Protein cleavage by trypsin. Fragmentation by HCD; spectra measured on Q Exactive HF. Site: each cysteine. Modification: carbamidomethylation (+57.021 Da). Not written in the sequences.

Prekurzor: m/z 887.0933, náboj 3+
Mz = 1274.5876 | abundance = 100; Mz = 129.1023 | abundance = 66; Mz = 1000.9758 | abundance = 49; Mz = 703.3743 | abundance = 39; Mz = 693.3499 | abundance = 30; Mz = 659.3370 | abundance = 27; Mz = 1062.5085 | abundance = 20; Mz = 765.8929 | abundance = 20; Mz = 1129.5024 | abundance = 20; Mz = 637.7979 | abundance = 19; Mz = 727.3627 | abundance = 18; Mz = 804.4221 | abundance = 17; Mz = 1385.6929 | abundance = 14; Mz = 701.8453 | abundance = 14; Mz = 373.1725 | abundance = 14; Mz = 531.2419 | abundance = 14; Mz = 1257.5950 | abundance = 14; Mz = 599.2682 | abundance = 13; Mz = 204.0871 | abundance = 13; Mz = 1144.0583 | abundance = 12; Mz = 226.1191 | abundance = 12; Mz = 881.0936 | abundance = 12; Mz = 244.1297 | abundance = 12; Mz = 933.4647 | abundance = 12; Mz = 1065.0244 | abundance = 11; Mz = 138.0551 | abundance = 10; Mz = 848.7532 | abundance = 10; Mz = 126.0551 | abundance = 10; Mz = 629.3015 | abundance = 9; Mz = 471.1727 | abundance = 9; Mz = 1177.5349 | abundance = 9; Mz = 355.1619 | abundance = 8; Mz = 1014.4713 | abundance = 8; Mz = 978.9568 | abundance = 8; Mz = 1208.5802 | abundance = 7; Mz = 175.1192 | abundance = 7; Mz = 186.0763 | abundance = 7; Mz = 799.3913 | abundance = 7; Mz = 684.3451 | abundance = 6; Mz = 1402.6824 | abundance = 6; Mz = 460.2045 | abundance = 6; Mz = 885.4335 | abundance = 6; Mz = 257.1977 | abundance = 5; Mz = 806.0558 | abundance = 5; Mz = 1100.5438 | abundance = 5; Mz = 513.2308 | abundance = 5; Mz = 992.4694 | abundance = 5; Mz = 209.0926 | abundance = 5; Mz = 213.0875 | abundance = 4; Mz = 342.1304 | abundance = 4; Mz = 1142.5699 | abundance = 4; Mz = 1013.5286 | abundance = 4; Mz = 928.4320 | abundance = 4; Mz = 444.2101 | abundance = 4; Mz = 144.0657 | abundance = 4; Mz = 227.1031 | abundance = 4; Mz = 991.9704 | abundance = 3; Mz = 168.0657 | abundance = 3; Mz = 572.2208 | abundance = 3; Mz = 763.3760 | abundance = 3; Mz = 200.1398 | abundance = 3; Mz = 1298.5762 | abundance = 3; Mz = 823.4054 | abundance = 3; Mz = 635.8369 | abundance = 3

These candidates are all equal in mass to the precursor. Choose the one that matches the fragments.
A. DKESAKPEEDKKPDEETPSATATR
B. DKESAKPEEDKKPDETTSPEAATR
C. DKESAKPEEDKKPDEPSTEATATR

Selected: A, DKESAKPEEDKKPDEETPSATATR. Counting the matched b and y ions gives 32 for A, 28 for B and 28 for C.

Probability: 0.99
Ions assigned: 175.1192 y(1); 200.1398 AK internal; 213.0875 PD internal; 226.1191 b(2)-H2O; 227.1031 b(2)-NH3; 244.1297 b(2); 257.1977 KK internal; 342.1304 PDE internal; 355.1619 b(3)-H2O; 373.1725 b(3); 460.2045 b(4); 471.1727 PEED internal; 513.2308 b(5)-H2O; 531.2419 b(5); 572.2208 PDEET internal; 599.2682 PEEDK internal; 629.3015 b(11)++; 637.7979 y(12)++; 659.3370 b(6); 684.3451 b(12)-H2O++; 693.3499 b(12)++; 701.8453 y(13)++; 703.3743 y(7); 727.3627 PEEDKK internal; 765.8929 y(14)++; 799.3913 b(14)++; 804.4221 y(8); 806.0558 y(22)+++; 823.4054 y(15)++; 848.7532 y(23)+++; 881.0936 p-H2O+++; 885.4335 b(8); 928.4320 b(16)++; 933.4647 y(9); 978.9568 b(17)++; 991.9704 y(18)-H2O++; 992.4694 y(18)-NH3++; 1000.9758 y(18)++; 1014.4713 b(9); 1062.5085 y(10); 1065.0244 y(19)++; 1100.5438 y(20)++; 1129.5024 b(10); 1144.0583 y(21)++; 1177.5349 y(11); 1208.5802 y(22)++; 1257.5950 b(11); 1274.5876 y(12); 1385.6929 b(12); 1402.6824 y(13)